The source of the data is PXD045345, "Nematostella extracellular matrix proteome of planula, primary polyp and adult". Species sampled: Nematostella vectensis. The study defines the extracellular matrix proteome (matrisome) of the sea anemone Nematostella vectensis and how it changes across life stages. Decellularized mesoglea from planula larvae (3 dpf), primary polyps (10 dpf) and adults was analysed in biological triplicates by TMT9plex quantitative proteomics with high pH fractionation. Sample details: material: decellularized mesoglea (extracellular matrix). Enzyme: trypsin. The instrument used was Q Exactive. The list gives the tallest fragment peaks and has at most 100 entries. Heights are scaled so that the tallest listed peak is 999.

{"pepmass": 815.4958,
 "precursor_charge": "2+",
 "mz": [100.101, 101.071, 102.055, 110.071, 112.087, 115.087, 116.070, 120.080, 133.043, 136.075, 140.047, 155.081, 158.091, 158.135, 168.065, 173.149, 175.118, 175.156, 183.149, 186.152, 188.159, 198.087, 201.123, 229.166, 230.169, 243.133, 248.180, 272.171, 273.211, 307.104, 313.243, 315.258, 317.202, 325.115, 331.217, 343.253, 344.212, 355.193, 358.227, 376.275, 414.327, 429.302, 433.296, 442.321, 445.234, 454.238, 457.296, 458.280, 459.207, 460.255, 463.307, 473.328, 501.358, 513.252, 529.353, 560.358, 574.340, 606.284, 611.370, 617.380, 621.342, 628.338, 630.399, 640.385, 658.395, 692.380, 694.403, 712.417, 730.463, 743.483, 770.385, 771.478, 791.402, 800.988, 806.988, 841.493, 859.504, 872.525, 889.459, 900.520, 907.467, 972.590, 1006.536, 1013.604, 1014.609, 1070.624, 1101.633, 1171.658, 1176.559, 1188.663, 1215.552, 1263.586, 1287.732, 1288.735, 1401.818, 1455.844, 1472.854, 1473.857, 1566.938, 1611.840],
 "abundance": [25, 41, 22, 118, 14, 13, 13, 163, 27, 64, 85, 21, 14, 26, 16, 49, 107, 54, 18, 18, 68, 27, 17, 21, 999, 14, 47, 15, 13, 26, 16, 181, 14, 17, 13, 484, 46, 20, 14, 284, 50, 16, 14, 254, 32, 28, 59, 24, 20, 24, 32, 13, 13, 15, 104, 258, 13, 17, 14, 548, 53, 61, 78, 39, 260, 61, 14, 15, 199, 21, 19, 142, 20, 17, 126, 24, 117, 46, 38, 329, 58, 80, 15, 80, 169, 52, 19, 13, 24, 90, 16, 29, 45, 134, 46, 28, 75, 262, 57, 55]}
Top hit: [TMT6plex]-LVSELEIGPSK[TMT6plex]
Confidence: near certain
Mods: a TMT 6/10/11-plex tag on the N-terminus and a TMT 6/10/11-plex tag on K11
Calculated monoisotopic mass: 1628.9755 Da
Precursor error: +1.0 ppm
Explained intensity: 63%
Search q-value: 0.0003
Source protein: VWFA domain-containing protein (NEMVEDRAFT_v1g209854, A7SBT5)
Position in protein: 199-209
Peak assignments: 230.17 is intact tag, 617.38 is y4, 343.25 is b1, 900.52 is b6, 376.28 is y1, 658.40 is b4, 560.36 is y3, 442.32 is b2, 730.46 is y5, 315.26 is a1, 771.48 is b5, 859.50 is y6, 529.35 is b3, 1188.66 is y9, 972.59 is y7, 1013.60 is b7, 630.40 is a4, 1070.62 is b8, 414.33 is a2, 872.53 is a6, 1287.73 is y10, 640.39 is b4-H2O, 463.31 is y2, 841.49 is y6-H2O, 102.06 is Imm-E, 155.08 is internal GP, 743.48 is a5, 355.19 is internal IGPS, 459.21 is internal SELE, 1101.63 is y8, 243.13 is internal EL, 501.36 is a3